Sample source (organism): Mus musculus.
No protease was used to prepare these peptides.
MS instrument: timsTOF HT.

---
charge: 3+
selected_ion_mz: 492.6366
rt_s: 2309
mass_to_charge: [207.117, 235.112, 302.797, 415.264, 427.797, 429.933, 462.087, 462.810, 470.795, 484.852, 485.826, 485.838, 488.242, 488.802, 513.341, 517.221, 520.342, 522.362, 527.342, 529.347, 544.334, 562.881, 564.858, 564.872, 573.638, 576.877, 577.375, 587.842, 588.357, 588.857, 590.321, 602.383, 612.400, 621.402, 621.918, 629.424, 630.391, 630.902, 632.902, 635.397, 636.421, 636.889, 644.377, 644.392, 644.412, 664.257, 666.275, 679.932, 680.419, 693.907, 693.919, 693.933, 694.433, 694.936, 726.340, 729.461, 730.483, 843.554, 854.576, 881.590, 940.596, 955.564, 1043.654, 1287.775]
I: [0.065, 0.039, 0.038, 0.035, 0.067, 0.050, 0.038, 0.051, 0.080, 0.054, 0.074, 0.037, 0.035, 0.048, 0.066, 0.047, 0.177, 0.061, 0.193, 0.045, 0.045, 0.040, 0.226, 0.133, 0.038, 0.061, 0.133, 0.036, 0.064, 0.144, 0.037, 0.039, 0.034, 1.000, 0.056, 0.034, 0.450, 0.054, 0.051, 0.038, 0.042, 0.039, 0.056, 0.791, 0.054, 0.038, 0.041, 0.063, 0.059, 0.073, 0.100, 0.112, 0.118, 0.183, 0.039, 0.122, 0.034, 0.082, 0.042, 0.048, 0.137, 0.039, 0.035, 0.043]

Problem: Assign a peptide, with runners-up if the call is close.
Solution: SFLSAKITRLGLVA, probability 0.99

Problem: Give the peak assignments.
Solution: 729.461: y7+; 485.826: y9++; 564.858: y11++; 621.402: y12++; 694.936: y13++; 235.112: b2+; 587.842: b11++; 1287.775: b12+; 644.392: b12++; 693.933: b13++; 612.400: y12-H2O++; 488.242: b5-H2O+; 635.397: b12-H2O++; 694.433: b13++ isotope

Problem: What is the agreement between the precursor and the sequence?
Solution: Error +0.6 ppm vs. calculated m/z 492.6363.

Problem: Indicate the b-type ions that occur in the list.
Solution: b2, b11, b12 and b13.